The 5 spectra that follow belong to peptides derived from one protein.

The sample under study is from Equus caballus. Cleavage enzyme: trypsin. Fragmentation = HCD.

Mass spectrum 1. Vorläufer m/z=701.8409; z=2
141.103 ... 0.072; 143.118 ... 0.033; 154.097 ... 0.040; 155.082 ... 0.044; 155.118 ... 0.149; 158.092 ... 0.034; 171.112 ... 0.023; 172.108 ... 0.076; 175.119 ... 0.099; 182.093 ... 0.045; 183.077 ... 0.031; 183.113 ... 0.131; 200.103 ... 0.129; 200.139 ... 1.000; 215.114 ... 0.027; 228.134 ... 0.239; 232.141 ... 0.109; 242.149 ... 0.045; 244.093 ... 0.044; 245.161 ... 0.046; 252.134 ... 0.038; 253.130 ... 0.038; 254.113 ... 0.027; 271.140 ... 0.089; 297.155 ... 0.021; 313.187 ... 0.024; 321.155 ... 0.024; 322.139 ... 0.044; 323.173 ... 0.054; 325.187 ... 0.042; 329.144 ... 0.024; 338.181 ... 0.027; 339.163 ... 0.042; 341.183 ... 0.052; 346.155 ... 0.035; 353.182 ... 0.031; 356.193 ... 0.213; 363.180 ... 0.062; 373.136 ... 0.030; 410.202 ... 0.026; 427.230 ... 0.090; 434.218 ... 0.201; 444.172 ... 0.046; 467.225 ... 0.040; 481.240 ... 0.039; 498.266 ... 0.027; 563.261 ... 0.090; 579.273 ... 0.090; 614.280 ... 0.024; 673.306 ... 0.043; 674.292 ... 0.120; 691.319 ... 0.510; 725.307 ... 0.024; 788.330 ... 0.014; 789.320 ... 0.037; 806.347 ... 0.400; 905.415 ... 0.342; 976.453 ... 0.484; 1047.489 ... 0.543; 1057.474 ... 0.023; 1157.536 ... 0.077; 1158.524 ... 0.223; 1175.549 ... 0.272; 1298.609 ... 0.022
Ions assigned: y1 +R at 175.119, y2 +G at 232.141, y3 +M at 363.180, y4 +A at 434.218, y5 +E at 563.261, y6 +Q at 691.319, y7 +D at 806.347, y8 +V at 905.415, y9 +A at 976.453, y10 +A at 1047.489, y11 +Q at 1175.549, b2 +NI at 228.134, b3 +Q at 356.193, b4 +A at 427.230, b5 +A at 498.266, y1-17 at 158.092, y2-17 at 215.114, y3-17 at 346.155, y6-18 at 673.306, y6-17 at 674.292, y7-18 at 788.330, y7-17 at 789.320, y11-18 at 1157.536, y11-17 at 1158.524, y11-18^2 at 579.273, b3-18 at 338.181, b3-17 at 339.163, b4-17 at 410.202, b5-17 at 481.240, a2 at 200.139, int. AV-28 at 143.118, int. AV at 171.112, int. QA-28 at 172.108, int. QA at 200.103, int. IQ at 242.149, int. DQ at 244.093, int. QAA at 271.140, int. IQA at 313.187, int. QEA at 329.144, int. DQE at 373.136, int. DQEA at 444.172
Peptide call: NIQAAVDQEAMGR
How sure: near certain

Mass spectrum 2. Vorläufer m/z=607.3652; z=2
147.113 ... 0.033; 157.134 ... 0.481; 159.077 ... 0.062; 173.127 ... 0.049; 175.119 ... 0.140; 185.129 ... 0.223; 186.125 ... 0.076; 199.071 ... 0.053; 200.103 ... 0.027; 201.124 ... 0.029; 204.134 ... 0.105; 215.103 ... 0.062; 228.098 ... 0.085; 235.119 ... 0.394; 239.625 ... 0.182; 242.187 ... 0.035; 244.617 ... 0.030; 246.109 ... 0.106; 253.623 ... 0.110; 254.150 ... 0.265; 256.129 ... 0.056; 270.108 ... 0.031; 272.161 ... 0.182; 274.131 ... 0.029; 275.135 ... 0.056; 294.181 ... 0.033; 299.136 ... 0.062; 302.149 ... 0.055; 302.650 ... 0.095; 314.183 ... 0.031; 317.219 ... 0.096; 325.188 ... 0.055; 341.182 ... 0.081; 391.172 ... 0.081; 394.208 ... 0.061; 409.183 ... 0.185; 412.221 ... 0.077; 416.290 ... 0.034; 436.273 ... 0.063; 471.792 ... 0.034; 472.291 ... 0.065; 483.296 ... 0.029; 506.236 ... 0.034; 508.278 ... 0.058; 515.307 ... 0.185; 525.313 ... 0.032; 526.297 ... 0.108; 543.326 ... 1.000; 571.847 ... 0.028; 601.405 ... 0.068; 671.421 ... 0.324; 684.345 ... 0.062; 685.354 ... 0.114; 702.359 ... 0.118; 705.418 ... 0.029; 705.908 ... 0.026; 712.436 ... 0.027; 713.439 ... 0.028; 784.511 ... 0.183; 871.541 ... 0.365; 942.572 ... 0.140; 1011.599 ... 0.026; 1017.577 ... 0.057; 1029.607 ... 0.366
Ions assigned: y1 +R at 175.119, y5 at 543.326, y7 +LK at 784.511, y8 +S at 871.541, y8^2 at 436.273, y9 +A at 942.572, y9^2 at 471.792, y10 +S at 1029.607, y10^2 at 515.307, y11^2 +L at 571.847, b2 +AL at 185.129, b3 +S at 272.161, y5-17 at 526.297, y10-18 at 1011.599, b3-18 at 254.150, b4-18 at 325.188, b5-18 at 412.221, a2 at 157.134, int. SA at 159.077, int. LS-28 at 173.127, int. LS at 201.124, int. SAS-18 at 228.098, int. LK at 242.187, int. SAS at 246.109, int. PGT at 256.129
Peptide call: ALSASLKPGTIR
How sure: near certain

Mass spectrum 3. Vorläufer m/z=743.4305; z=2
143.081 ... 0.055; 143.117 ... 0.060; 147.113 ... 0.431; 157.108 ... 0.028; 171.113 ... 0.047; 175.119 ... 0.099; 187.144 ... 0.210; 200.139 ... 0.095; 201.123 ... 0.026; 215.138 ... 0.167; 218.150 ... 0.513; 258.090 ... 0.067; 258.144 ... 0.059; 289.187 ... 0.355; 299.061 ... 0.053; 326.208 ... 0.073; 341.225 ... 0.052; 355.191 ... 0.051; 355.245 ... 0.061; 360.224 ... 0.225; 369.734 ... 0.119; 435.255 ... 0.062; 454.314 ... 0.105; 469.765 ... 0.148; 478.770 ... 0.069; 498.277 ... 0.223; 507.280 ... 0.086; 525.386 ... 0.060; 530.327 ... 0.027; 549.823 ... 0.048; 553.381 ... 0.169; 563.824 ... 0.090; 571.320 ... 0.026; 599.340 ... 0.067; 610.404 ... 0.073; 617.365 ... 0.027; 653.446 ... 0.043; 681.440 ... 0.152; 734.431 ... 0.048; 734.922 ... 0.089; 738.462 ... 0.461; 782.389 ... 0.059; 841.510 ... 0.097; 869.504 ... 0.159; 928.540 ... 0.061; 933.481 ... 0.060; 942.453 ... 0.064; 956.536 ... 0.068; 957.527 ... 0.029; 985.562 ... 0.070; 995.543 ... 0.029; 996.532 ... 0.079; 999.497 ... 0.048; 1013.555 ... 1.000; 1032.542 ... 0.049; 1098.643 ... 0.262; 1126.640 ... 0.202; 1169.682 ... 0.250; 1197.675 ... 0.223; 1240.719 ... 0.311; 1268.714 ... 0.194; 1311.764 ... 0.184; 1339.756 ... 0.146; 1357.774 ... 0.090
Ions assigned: y1 +K at 147.113, y2 +A at 218.150, y3 +A at 289.187, y4 +A at 360.224, y6 +GL at 530.327, y7 +S at 617.365, y11 at 933.481, y12 +V at 1032.542, b3 +RVV at 355.245, b4 +V at 454.314, b5 +V at 553.381, b6 +G at 610.404, b7 +A at 681.440, b8 +G at 738.462, b8^2 at 369.734, b9 +M at 869.504, b9^2 at 435.255, b10 +S at 956.536, b10^2 at 478.770, b11 +G at 1013.555, b11^2 at 507.280, b12 +L at 1126.640, b12^2 at 563.824, b13 +A at 1197.675, b13^2 at 599.340, b14 +A at 1268.714, b15 +A at 1339.756, y2-18 at 200.139, y2-17 at 201.123, b10-18^2 at 469.765, b11-18 at 995.543, b11-17 at 996.532, b11-18^2 at 498.277, a5 at 525.386, a7 at 653.446, a9 at 841.510, a10 at 928.540, a11 at 985.562, a12 at 1098.643, a13 at 1169.682, a14 at 1240.719, a15 at 1311.764, precursor-18^2 at 734.431, precursor-17^2 at 734.922, int. AA at 143.081, int. GL-28 at 143.117, int. GL at 171.113, int. SGL at 258.144
Peptide call: RVVVVGAGMSGLAAAK
How sure: near certain

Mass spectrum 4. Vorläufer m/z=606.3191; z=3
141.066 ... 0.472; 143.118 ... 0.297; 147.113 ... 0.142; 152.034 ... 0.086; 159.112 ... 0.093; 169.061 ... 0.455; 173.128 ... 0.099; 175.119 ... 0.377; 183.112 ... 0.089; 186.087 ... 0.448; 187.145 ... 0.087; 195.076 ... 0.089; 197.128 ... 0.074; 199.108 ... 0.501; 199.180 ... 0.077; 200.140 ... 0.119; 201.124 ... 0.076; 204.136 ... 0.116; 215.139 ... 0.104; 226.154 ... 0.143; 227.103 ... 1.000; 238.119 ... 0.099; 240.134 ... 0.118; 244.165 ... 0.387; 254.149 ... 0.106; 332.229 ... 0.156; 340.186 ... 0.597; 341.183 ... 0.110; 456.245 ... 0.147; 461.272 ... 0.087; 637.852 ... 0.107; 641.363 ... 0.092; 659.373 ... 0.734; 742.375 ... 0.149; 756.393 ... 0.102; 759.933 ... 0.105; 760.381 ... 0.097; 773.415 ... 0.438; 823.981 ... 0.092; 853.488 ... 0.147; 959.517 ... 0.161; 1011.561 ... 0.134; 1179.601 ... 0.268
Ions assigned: y1 +K at 147.113, y2 +G at 204.136, y3 +K at 332.229, y4 +E at 461.272, y6 +PT at 659.373, y7 +N at 773.415, y9 +SV at 959.517, y11 +GY at 1179.601, b2 +AN at 186.087, y6-18 at 641.363, y7-17 at 756.393, b2-17 at 169.061, int. PEL at 340.186, int. PTEK at 456.245
Peptide call: ANPELLGYSVNPTEKGK
How sure: near certain

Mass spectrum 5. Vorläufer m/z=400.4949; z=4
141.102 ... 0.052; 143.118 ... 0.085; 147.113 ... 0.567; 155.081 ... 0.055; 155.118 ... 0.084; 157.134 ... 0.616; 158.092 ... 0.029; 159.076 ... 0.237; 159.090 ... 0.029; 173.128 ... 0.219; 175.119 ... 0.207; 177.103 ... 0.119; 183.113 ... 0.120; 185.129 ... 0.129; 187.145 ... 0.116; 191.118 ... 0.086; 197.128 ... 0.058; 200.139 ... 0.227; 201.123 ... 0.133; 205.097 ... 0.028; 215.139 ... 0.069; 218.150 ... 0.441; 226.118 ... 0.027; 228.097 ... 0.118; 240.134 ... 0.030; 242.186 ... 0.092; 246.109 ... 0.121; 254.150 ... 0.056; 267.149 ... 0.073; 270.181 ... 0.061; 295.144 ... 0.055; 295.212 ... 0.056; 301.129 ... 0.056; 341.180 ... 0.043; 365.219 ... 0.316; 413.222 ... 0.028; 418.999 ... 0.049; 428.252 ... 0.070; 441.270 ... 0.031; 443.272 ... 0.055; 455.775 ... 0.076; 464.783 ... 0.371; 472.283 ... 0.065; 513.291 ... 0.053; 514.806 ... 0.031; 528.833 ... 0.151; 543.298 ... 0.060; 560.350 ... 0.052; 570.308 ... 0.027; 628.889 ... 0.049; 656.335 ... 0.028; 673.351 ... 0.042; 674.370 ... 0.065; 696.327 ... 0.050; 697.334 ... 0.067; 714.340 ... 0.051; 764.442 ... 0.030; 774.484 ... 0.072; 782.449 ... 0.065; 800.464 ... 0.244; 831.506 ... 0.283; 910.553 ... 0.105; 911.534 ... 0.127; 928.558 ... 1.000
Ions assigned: y1 +K at 147.113, y5 at 560.350, y7 +TI at 774.484, y8 +G at 831.506, y9 +P at 928.558, y9^2 at 464.783, y10^2 +K at 528.833, y12^2 +SL at 628.889, y13^3 +A at 443.272, y14^3 +S at 472.283, b2 +AL at 185.129, y9-18 at 910.553, y9-17 at 911.534, y9-18^2 at 455.775, b3-18 at 254.150, a2 at 157.134, int. PG at 155.081, int. SA at 159.076, int. LS-28 at 173.128, int. LS-18 at 183.113, int. TI-28 at 187.145, int. TI-18 at 197.128, int. LS at 201.123, int. TI at 215.139, int. SAS-18 at 228.097, int. LK at 242.186, int. SAS at 246.109
Peptide call: ALSASLKPGTIRLGSK
How sure: near certain

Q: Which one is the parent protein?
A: Amine oxidase (LOC100147151, F7CWC8).

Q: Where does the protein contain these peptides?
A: RVVVVGAGMSGLAAAK (59-74), ANPELLGYSVNPTEKGK (159-175), ALSASLKPGTIR (270-281), ALSASLKPGTIRLGSK (270-285), NIQAAVDQEAMGR (507-519).

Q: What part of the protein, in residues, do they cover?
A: Coverage 12% (62/530 residues).